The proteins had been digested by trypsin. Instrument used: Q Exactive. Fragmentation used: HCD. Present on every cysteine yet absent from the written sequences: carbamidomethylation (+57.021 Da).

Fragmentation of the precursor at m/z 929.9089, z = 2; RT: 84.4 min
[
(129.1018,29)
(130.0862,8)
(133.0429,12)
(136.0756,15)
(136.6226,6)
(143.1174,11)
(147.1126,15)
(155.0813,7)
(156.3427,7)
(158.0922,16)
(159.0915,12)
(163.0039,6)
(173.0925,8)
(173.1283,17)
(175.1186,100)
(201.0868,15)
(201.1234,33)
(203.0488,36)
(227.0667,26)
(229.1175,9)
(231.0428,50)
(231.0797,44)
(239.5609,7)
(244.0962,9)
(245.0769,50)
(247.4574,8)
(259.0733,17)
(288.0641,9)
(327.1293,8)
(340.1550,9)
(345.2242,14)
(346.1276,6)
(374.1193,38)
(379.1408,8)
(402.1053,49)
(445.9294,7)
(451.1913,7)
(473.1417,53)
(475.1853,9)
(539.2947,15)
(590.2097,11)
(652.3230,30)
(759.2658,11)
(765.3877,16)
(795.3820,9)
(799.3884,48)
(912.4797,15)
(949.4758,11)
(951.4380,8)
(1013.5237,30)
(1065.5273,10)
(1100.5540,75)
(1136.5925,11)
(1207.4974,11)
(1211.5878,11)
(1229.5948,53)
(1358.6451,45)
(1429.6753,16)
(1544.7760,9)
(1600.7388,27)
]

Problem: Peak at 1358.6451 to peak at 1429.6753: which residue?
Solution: They sit 71.0302 apart, and that matches alanine (A) (residue mass 71.0371).

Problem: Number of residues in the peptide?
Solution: 16 residues long.

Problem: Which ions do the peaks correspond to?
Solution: 133.0429 (immonium C(cam)), 158.0922 (y_1-17), 173.0925 (int(AE-28)), 175.1186 (y_1), 201.0868 (int(AE)), 231.0797 (a_2), 259.0733 (b_2), 345.2242 (y_3), 379.1408 (int(CFA)), 652.3230 (y_5), 759.2658 (b_7), 799.3884 (y_6), 912.4797 (y_7), 1013.5237 (y_8), 1100.5540 (y_9), 1207.4974 (b_11), 1211.5878 (y_10-18), 1229.5948 (y_10), 1358.6451 (y_11), 1429.6753 (y_12), 1600.7388 (y_14)

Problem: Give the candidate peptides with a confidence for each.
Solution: {"M[+15.9949]E[-18.0106]GNAEESTLFCFAVR": 0.90}

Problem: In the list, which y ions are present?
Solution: y1, y3, y5, y6, y7, y8, y9, y10, y11, y12 and y14.

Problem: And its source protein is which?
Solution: Clathrin heavy chain 1 (CLTC, Q00610), residues 206 to 221.